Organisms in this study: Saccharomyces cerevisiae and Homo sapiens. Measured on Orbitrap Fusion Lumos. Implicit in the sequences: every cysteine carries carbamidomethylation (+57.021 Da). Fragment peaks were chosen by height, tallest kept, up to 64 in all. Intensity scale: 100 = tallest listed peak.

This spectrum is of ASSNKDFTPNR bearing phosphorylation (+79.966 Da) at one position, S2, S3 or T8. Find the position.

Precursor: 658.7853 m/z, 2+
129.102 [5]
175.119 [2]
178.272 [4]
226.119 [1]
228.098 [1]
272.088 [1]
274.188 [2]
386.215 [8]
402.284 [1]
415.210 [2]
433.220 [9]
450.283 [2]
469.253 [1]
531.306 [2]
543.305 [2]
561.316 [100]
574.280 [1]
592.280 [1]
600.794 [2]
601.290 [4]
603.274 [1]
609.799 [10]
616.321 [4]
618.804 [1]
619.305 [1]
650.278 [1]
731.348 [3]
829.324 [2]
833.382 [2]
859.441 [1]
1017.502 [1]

Placement on T8 fits b6 at 603.274 and y6 at 829.324; placement on S3 does not. Ion(s) b6 at 603.274 and y6 at 829.324: match for T8, no match for S2. The modification is assigned to T8: ASSNKDFT[+79.9663]PNR.

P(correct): 0.99
Fragment matches: y1 (175.119), b3-H2O (228.098), y3 (386.215), y4-H3PO4 (469.253), y10-H3PO4++ (574.280), b6 (603.274), precursor-H3PO4++ (609.799), y5-H3PO4 (616.321), precursor-NH3++ (650.278), y6-H3PO4 (731.348), y6 (829.324), b8-H3PO4 (833.382), y7-H3PO4 (859.441)